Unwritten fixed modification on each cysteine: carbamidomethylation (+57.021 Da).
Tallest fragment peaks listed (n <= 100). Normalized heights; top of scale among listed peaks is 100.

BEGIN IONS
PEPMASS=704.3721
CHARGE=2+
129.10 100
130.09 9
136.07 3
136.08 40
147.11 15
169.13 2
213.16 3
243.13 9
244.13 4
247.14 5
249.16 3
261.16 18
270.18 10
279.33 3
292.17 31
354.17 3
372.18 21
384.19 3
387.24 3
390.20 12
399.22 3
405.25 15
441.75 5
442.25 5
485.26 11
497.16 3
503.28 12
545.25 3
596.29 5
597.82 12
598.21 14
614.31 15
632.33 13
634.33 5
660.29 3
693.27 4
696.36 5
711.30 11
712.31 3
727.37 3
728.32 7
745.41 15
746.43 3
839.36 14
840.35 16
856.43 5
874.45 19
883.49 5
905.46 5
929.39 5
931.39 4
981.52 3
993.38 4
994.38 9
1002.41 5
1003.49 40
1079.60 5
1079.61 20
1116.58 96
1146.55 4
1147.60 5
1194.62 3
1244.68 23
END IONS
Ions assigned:
147.11 y1 +K
261.16 y2 +N
390.20 y3 +E
503.28 y4 +I
632.33 y5 +E
745.41 y6 +L
874.45 y7 +E
1003.49 y8 +E
1116.58 y9 +L
1244.68 y10 +K
292.17 b2 +YK
405.25 b3 +L
905.46 b7
1147.60 b9 +IE
129.10 y1-18
130.09 y1-17
244.13 y2-17
614.31 y5-18
856.43 y7-18
387.24 b3-18
243.13 int. LE
372.18 int. LEE
485.26 int. LEEL
136.08 immonium Y
Best hit: YKLEELEIENK
Match probability: 99%
Modified residues: none
Calculated mass: 1406.7293 Da
Mass error: +0.2 ppm
Cleavages seen: 10 of 10
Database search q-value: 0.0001
Neutral mass: 1406.730 Da
Stretches of unproven order: none

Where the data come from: Species listed for the study: Spodoptera frugiperda and Trichoplusia ni. Experimental condition: strain: High Five; material: cells; extract: tryptic peptides, high pH reversed-phase prefractionated; method: MaxQuant Andromeda peak list, HCD FTMS. Enzyme used for proteolysis: trypsin. The software merged each recognised isotope cluster into one peak at charge 1.